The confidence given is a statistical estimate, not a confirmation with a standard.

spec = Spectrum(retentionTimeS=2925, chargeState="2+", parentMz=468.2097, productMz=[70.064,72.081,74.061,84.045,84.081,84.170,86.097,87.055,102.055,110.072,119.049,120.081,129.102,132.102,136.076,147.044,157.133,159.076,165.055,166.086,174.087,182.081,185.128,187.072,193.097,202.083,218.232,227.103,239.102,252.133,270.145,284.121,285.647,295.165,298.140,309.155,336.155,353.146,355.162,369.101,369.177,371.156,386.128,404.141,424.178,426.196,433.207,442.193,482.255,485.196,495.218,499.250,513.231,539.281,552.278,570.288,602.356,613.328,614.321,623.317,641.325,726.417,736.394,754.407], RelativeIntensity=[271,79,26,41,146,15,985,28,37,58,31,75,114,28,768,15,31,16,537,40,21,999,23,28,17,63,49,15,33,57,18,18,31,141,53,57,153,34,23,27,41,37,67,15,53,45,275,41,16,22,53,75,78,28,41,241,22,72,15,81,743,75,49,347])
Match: NSDSVPPGY (confidence 0.99)
Chemical formula: C40H58N10O16
Error: +1.7 ppm
Bonds covered: 6 of 8
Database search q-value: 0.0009
Source protein: E3 ubiquitin-protein ligase MGRN1 (MGRN1, O60291)
Protein positions: 378-386
Taxon: Homo sapiens
Measured neutral mass: 934.405 Da
Order not shown by the fragments: N1-S2, D3-S4
Annotation: 182.081 [y1]; 136.076 [Y immonium]; 433.207 [y4]; 70.064 [P immonium]; 336.155 [y3]; 72.081 [V immonium]; 386.128 [b4-H2O]; 202.083 [b2]; 252.133 [int. PPG]; 239.102 [y2]; 87.055 [a1]; 485.196 [b5-H2O]; 174.087 [a2]; 404.141 [b4]

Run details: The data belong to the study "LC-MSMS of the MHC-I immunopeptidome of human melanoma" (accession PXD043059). This sample is of Homo sapiens origin. Digestion: none; peptides measured without protease treatment. The peptides were measured on orbitrap.